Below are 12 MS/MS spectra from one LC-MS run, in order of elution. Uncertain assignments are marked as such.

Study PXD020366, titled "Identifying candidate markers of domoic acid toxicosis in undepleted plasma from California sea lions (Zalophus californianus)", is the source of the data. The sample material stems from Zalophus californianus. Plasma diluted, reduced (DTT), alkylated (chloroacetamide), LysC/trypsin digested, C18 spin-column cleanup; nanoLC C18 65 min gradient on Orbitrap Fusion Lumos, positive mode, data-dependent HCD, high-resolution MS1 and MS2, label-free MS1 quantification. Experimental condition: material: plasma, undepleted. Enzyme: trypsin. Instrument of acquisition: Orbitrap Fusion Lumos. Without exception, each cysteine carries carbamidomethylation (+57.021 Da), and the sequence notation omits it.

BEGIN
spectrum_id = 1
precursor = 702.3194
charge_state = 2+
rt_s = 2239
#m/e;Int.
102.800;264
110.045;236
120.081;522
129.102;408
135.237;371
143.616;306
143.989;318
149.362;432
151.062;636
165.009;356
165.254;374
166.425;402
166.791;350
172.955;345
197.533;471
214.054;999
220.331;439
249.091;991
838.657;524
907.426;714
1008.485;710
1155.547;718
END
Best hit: TM(+15.99)FTGSSQQSWK
Match confidence: 90%
Modifications: oxidation on M2
Error: +3.9 ppm
Protein: Phosphatidylinositol-glycan-specific phospholipase D (GPLD1, A0A6J2DMD4)
Assigned peaks:
249.091: b2
1155.547: y10
907.426: y8
1008.485: y9
120.081: imm. F
129.102: y1-H2O

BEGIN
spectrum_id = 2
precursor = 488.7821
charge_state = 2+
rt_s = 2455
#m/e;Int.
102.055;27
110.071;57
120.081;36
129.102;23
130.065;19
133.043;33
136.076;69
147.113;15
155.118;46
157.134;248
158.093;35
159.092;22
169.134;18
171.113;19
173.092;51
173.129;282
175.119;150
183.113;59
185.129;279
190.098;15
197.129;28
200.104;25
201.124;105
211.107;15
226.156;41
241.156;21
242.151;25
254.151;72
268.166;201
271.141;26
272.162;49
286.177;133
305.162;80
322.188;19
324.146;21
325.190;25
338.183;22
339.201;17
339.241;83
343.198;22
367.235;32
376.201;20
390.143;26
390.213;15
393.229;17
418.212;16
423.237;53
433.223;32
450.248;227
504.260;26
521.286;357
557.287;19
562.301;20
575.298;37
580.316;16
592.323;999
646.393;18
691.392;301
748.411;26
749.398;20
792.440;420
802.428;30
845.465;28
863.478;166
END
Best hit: LATVAAGAFR
Match confidence: 99%
Modifications: none
Error: -0.5 ppm
Protein: Leucine-rich alpha-2-glycoprotein (LRG1, A0A6J2C9H9)
Assigned peaks:
592.323: y6
792.440: y8
521.286: y5
691.392: y7
173.129: int. TV-CO
185.129: b2
157.134: a2
450.248: y4
268.166: b3-H2O
863.478: y9
175.119: y1
286.177: b3
201.124: int. TV
305.162: y2-NH3
254.151: int. ATV-H2O
183.113: int. TV-H2O
423.237: y9-H2O^2+
173.092: int. AT
272.162: int. ATV
575.298: y6-NH3
120.081: imm. F
158.093: y1-NH3
367.235: b4-H2O
433.223: y4-NH3
845.465: y9-H2O
504.260: y5-NH3
271.141: int. AAGA
200.104: int. AAG
242.151: int. VAA
343.198: int. ATVA
376.201: y3-NH3
171.113: int. VA
322.188: y2
393.229: y3

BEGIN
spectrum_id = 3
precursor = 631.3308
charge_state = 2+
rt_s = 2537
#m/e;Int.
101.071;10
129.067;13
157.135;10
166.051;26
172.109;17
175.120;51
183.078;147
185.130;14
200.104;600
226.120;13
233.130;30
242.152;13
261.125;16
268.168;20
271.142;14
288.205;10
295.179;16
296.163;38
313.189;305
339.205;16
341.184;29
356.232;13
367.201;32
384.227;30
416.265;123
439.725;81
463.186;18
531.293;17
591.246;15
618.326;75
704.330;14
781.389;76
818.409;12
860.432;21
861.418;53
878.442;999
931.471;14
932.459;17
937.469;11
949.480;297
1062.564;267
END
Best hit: AQLAPYSDQLR
Match confidence: 99%
Modifications: none
Error: +0.6 ppm
Protein: Apolipoprotein A-I (APOA1, A0A6J2BWZ3)
Assigned peaks:
878.442: y7
200.104: b2
313.189: b3
949.480: y8
1062.564: y9
183.078: b2-NH3
416.265: y3
439.725: y7^2+
781.389: y6
618.326: y5
861.418: y7-NH3
175.120: y1
296.163: b3-NH3
367.201: b4-NH3
233.130: int. PY-CO
384.227: b4
860.432: y7-H2O
463.186: int. PYSD
531.293: y4
172.109: a2
932.459: y8-NH3
261.125: int. PY
295.179: b3-H2O
591.246: int. PYSDQ
704.330: int. PYSDQL
185.130: int. LA
931.471: y8-H2O
242.152: int. QL
356.232: a4
288.205: y2
157.135: int. LA-CO
101.071: imm. Q

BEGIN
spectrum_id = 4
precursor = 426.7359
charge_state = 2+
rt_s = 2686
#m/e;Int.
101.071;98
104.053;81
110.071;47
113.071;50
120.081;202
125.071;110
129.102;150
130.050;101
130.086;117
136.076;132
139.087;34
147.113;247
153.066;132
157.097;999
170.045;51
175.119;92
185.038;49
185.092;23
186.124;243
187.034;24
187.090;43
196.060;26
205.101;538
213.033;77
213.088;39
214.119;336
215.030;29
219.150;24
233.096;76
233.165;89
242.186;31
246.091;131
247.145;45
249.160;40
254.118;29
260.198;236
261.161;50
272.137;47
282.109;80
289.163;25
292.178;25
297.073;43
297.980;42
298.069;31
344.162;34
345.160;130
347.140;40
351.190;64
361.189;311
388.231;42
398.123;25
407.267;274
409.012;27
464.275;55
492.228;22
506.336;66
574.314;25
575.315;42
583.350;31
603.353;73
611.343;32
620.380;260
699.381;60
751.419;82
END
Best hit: TMNVFLK
Match confidence: 99%
Modifications: none
Error: -0.3 ppm
Protein: Complement C3 (C3, A0A6J2C6Z1)
Assigned peaks:
205.101: a2
361.189: int. NVF
407.267: y3
620.380: y5
147.113: y1
260.198: y2
120.081: imm. F
129.102: y1-H2O
345.160: int. MNV
130.086: y1-NH3
751.419: y6
104.053: imm. M
233.096: b2
603.353: y5-NH3
506.336: y4
347.140: b3
242.186: y2-H2O
492.228: int. MNVF

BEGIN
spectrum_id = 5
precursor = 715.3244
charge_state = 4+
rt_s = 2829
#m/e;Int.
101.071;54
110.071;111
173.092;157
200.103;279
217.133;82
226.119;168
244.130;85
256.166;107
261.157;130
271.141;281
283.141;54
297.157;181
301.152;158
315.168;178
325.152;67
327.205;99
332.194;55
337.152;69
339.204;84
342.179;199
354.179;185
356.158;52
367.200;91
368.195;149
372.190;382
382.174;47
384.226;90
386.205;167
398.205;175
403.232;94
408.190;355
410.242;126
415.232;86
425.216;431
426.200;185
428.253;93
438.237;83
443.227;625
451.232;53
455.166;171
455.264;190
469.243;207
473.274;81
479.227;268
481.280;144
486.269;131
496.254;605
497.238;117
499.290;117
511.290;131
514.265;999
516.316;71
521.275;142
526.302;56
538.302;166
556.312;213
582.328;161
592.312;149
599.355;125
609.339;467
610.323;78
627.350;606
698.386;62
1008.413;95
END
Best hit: VPFDAATLHTSTAMAAQHGMDDNGSGQK
Match confidence: 60%
Also possible: other 40%
Assigned peaks:
315.168: y3-NH3
110.071: imm. H
1008.413: y10
332.194: y3
101.071: imm. Q

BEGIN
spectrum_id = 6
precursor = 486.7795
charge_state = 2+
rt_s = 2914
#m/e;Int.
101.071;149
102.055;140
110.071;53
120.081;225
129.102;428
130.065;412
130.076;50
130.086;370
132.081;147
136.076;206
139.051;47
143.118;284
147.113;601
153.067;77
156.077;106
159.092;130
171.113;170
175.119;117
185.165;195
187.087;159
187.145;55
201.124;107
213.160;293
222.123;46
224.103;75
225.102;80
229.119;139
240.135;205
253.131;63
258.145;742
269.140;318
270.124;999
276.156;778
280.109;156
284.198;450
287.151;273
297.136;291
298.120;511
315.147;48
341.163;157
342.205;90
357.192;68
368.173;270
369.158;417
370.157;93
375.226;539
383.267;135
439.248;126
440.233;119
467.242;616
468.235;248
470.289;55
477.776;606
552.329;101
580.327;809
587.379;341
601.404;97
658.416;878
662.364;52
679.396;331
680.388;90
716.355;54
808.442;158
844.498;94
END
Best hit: QWAVLVEK
Match confidence: 99%
Modifications: none
Error: +0.4 ppm
Protein: Apolipoprotein E (APOE, Q7M2U7)
Assigned peaks:
658.416: y6
580.327: b5-H2O
276.156: y2
258.145: y2-H2O
467.242: b4-H2O
477.776: parent-H2O^2+
147.113: y1
375.226: y3
298.120: b2-NH3
284.198: int. AVL
129.102: y1-H2O
369.158: b3-NH3
130.086: y1-NH3
587.379: y5
679.396: b6-H2O
213.160: int. VL
297.136: b2-H2O
143.118: int. AV-CO
287.151: a2
368.173: b3-H2O
185.165: int. VL-CO
171.113: int. AV
808.442: b7-H2O
101.071: a1
102.055: imm. E
229.119: int. VE
383.267: int. AVLV
159.092: imm. W
201.124: int. VE-CO
844.498: y7
342.205: int. LVE
357.192: int. WAV
315.147: b2

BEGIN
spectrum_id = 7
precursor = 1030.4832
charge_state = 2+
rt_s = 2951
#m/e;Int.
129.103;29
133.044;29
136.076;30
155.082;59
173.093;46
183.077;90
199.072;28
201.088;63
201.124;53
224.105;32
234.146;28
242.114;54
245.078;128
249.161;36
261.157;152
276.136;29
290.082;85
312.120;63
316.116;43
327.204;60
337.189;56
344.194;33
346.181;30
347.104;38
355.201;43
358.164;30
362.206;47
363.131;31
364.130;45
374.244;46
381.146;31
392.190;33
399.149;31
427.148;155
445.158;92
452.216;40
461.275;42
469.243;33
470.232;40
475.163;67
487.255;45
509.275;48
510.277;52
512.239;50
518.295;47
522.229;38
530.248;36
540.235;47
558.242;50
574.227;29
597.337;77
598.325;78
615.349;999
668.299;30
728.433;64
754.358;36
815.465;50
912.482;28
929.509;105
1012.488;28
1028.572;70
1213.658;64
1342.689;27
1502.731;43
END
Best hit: EAEDICEGQVNSLPGSINK
Match confidence: 99%
Modifications: only the fixed ones
Error: -0.5 ppm
Protein: Complement C3 (C3, A0A6J2C6Z1)
Assigned peaks:
615.349: y6
427.148: b4-H2O
261.157: y2
245.078: int. ED
929.509: y9
445.158: b4
183.077: b2-H2O
290.082: int. CE
598.325: y6-NH3
597.337: y6-H2O
1028.572: y10
475.163: int. CEGQ
728.433: y7
1213.658: y12
312.120: b3-H2O
201.088: b2
155.082: int. PG
242.114: int. PGS
201.124: int. SL
815.465: y8
558.242: b5
518.295: y5
540.235: b5-H2O
374.244: y3
173.093: a2
1502.731: y14
355.201: int. SLPG
316.116: int. AED
461.275: y4
347.104: int. CEG
530.248: a5
469.243: int. PGSIN
224.105: int. PGS-H2O
358.164: int. EDI
133.044: imm. C(cam)
129.103: y1-H2O
912.482: y9-NH3
1342.689: y13

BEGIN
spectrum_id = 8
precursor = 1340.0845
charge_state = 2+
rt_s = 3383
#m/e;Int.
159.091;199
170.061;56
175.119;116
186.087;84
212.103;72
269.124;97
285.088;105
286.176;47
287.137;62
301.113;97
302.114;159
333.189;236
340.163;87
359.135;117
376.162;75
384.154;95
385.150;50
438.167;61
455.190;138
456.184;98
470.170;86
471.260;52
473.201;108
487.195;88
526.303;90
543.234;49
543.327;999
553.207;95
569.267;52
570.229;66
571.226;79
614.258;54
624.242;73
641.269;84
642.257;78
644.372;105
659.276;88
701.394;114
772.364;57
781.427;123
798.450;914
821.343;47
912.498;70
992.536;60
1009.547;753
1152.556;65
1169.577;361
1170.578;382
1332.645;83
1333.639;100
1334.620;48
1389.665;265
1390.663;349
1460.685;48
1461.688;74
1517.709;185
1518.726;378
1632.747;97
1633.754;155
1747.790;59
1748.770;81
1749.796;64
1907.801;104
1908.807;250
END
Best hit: WDGQTAICDDGAGYCPNPGTPIGTR
Match confidence: 99%
Modifications: only the fixed ones
Error: +2.1 ppm
Protein: Complement factor B (CFB, A0A6J2DV32)
Assigned peaks:
543.327: y5
798.450: y8
1009.547: y10
1170.578: y11 iso1
1169.577: y11
1390.663: y13 iso1
1389.665: y13
333.189: y3
159.091: imm. W
1517.709: y15
302.114: b2
1633.754: y16 iso1
781.427: y8-NH3
359.135: b3
175.119: y1
701.394: y7
644.372: y6
1907.801: y18
1333.639: y12 iso1
1632.747: y16
269.124: int. NPG
301.113: int. DGQ
526.303: y5-NH3
487.195: b4
659.276: b6
470.170: b4-NH3
186.087: int. GQ
641.269: b6-H2O
1332.645: y12
642.257: b6-NH3
1461.688: y14 iso1
212.103: int. PN
912.498: y9
570.229: b5-H2O
1152.556: y11-NH3
287.137: int. GQT
1747.790: y17
772.364: b7
1460.685: y14
286.176: int. TAI

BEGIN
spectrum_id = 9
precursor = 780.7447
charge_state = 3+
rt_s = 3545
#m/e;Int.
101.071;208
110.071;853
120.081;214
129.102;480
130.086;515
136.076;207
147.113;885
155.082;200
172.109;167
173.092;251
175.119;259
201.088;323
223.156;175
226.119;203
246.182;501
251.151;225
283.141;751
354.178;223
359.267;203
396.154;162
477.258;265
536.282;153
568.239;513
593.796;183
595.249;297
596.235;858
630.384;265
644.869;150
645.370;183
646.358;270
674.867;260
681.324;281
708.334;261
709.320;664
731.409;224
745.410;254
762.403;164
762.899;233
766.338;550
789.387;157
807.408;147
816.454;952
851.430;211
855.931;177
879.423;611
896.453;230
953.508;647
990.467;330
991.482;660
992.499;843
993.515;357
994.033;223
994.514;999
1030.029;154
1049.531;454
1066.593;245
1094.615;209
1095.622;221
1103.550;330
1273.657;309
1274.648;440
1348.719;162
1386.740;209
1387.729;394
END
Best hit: AEEEHLGILGPQLHADVGDIVK
Match confidence: 99%
Modifications: none
Error: +0.1 ppm
Protein: Ceruloplasmin (LOC113918504, A0A6J2CL08)
Assigned peaks:
816.454: y8
147.113: y1
596.235: b5
110.071: imm. H
992.499: b9
283.141: int. GPQ
709.320: b6
991.482: b19^2+
953.508: y9
879.423: b8
766.338: b7
130.086: y1-NH3
568.239: a5
246.182: y2
129.102: y1-H2O
1049.531: b10
1274.648: b12
1387.729: b13
201.088: b2
681.324: a6
646.358: y12^2+
477.258: y9^2+
630.384: y6
674.867: y13^2+
745.410: y7
173.092: a2
1066.593: y10
762.899: b14^2+
896.453: b17-H2O^2+
251.151: int. HL
731.409: y14^2+
851.430: a8
101.071: imm. Q
359.267: y3
226.119: int. PQ
155.082: int. GP
855.931: b16^2+
223.156: int. HL-CO
1348.719: y13
396.154: int. EEH

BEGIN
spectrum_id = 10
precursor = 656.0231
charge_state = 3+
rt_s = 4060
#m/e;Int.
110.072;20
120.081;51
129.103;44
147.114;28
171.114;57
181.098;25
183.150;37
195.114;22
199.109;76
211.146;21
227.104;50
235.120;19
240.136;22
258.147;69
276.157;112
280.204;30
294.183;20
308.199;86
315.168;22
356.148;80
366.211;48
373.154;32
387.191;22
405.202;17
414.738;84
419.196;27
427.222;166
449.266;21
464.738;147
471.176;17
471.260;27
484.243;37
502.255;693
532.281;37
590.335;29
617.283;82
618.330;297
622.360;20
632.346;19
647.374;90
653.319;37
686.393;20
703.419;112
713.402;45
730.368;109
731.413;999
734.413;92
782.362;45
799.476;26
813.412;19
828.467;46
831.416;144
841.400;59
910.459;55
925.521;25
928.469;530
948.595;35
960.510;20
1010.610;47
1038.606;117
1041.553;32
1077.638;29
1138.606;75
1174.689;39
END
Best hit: KADVGFLPPLPTLDPEEK
Match confidence: 99%
Modifications: none
Error: +0.8 ppm
Protein: Afamin isoform X1 (AFM, A0A6J2DHZ3)
Assigned peaks:
731.413: b7
502.255: y4
928.469: y8
618.330: b6
427.222: int. PTLD
464.738: y8^2+
831.416: y7
1038.606: b10
276.157: y2
703.419: a7
730.368: y6
308.199: int. LPP
414.738: b8^2+
617.283: y5
356.148: int. PEE
199.109: b4-NH3^2+
1138.606: y10
258.147: y2-H2O
910.459: y8-H2O
120.081: imm. F
227.104: int. PE
366.211: b7^2+
1010.610: a10
828.467: b8
713.402: b7-H2O
129.103: y1-H2O
484.243: y4-H2O
653.319: int. PTLDPE
183.150: int. LP-CO
1041.553: y9
590.335: a6
147.114: y1
419.196: int. DVGF
471.260: b5
925.521: b9
195.114: int. PP
387.191: y3-H2O
315.168: b3
211.146: int. LP
813.412: y7-H2O
471.176: int. DPEE
405.202: y3

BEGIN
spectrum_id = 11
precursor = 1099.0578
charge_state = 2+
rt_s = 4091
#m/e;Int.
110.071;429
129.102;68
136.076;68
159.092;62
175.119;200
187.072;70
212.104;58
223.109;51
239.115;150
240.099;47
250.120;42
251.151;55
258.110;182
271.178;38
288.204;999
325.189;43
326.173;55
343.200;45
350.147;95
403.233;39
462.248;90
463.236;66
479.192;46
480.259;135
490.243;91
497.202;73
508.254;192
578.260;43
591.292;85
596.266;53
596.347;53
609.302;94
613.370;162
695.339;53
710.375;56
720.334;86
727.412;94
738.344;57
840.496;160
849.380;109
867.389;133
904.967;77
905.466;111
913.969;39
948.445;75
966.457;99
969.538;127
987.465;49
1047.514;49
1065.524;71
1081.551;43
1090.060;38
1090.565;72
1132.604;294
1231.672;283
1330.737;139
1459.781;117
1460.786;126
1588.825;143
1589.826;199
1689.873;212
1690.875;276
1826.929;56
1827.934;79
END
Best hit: EGAIHTEEVVYELNPLDLR
Match confidence: 99%
Modifications: none
Error: -2.4 ppm
Protein: Complement C4-B-like (LOC113927201, A0A6J2DQU4)
Assigned peaks:
288.204: y2
110.071: imm. H
1132.604: y9
1231.672: y10
1690.875: y14 iso1
1689.873: y14
175.119: y1
1589.826: y13 iso1
508.254: b5
258.110: b3
613.370: y5
840.496: y7
239.115: int. HT
1588.825: y13
1330.737: y11
480.259: a5
867.389: b8
969.538: y8
1460.786: y12 iso1
1459.781: y12
905.466: y15-NH3^2+
849.380: b8-H2O
966.457: b9
609.302: b6
727.412: y6
490.243: b5-H2O
720.334: b7-H2O
591.292: b6-H2O
1827.934: y15 iso1
904.967: y15-H2O^2+
948.445: b9-H2O
497.202: int. HTEE
1090.565: parent-H2O^2+ iso1
1065.524: b10
187.072: b2
136.076: imm. Y
212.104: int. NP
738.344: b7
1826.929: y15
326.173: int. PLD
251.151: int. IH
596.347: y5-NH3
1047.514: b10-H2O
240.099: b3-H2O
325.189: int. LNP
403.233: y3
913.969: y15^2+
271.178: y2-NH3
1090.060: parent-H2O^2+

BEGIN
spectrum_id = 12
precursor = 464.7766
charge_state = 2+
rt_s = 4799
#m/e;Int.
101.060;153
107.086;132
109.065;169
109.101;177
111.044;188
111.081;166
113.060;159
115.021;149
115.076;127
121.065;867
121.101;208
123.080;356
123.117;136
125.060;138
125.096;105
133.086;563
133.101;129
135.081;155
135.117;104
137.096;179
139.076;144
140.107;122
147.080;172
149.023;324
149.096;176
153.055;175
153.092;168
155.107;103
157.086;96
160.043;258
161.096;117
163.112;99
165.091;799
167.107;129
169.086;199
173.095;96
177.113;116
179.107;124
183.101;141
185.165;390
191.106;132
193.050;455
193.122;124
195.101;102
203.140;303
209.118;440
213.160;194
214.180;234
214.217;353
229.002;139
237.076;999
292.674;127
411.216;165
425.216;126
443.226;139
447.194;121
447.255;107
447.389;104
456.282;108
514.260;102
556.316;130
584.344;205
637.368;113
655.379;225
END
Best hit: LVATAQAALA
Match confidence: 90%
Modifications: none
Error: -0.3 ppm
Protein: Albumin (ALB, A0A6J2DJK1)
Assigned peaks:
185.165: a2
203.140: y2
655.379: b7
584.344: b6
213.160: b2
637.368: b7-H2O
456.282: b5